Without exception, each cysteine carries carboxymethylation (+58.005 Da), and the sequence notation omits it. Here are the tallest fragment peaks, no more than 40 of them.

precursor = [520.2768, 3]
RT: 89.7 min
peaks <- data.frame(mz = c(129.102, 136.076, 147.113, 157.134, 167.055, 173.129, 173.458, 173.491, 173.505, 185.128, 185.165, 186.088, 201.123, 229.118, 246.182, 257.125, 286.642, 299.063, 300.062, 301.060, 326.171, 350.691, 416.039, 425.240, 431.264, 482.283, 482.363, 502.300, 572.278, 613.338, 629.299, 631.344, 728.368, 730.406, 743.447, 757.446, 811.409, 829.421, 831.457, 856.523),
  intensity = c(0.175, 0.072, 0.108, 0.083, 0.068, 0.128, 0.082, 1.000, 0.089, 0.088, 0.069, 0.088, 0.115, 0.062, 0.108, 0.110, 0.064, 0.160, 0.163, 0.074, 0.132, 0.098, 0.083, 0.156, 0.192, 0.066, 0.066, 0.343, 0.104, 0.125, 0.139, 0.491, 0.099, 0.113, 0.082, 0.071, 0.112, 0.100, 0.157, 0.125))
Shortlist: {"DPIVM(ox)GVTVEAGQVK": "98%"}
PTMs: oxidation on M5 | Theoretical neutral mass: 1557.8072 Da | Precursor error: +0.8 ppm | Explained intensity: 55% | Backbone bonds with an ion: 11 of 14 | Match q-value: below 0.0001 | From protein: Eukaryotic translation initiation factor 5B (EIF5B, O60841) | Location: 1106-1120 | Organism: Homo sapiens | Measured neutral mass: 1557.809 Da | Order not shown by the fragments: D1-I3, G12-Q13
Assignments:
  129.102 y1-18
  147.113 y1
  173.129 int. VT-28
  186.088 int. GQ
  201.123 int. VT
  229.118 int. VE
  246.182 y2
  257.125 int. AGQ
  326.171 b3
  425.240 b4
  431.264 y4
  502.300 y5
  572.278 b5
  613.338 y6-18
  629.299 b6
  631.344 y6
  728.368 b7
  730.406 y7
  811.409 b8-18
  829.421 b8
  831.457 y8

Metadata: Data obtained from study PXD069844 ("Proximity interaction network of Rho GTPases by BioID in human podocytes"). Source organism: Homo sapiens. Conditions of this sample: material: immortalized podocytes, streptavidin pulldown. The sample was digested using trypsin. What were the spectra measured on? Orbitrap Fusion.